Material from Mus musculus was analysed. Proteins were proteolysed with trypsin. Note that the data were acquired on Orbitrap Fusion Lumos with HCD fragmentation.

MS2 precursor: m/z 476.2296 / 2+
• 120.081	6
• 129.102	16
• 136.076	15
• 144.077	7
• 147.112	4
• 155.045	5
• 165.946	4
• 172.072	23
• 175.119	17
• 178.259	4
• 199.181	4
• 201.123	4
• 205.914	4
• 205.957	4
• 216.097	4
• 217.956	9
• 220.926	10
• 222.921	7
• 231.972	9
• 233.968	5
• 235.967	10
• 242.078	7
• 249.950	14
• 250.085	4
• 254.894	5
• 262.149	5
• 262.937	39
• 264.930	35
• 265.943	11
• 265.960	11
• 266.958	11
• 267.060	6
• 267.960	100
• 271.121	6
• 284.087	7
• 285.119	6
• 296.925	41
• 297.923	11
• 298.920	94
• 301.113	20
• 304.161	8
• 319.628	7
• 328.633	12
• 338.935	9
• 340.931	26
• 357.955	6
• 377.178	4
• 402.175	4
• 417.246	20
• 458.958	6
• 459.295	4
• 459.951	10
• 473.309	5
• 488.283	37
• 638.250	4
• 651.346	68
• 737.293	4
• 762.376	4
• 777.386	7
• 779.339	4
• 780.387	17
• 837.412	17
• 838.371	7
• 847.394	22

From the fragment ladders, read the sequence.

Neutral precursor mass: 950.445 Da, from m/z 476.2296 at charge 2+.

y ions in order from the C-terminus, measured from water plus a proton (19.018):
y1 175.119: +156.101 = R
y2 304.161: +129.042 = E
y3 417.246: +113.085 = L/I
y4 488.283: +71.037 = A
y5 651.346: +163.063 = Y
y6 780.387: +129.041 = E
y7 837.412: +57.025 = G
What remains between the final y ion and the whole peptide (MH+)? 114.04 = N

Start at 1.007 (a proton) and follow the b series from the N-terminus:
b2 172.072: +171.065 = a gap that could be G + N
b3 301.113: +129.041 = E

The matched sequence, NGEYALER, has a theoretical mass of 950.446 Da. The ladders do not distinguish L from I.

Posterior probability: 99%
Peak labels:
- Imm-Y, 136.076
- a2, 144.077
- b2-NH3, 155.045
- b2, 172.072
- y1, 175.119
- b3-NH3, 284.087
- b3, 301.113
- y2, 304.161
- y3, 417.246
- y4, 488.283
- y5, 651.346
- y6-H2O, 762.376
- y6, 780.387
- y7, 837.412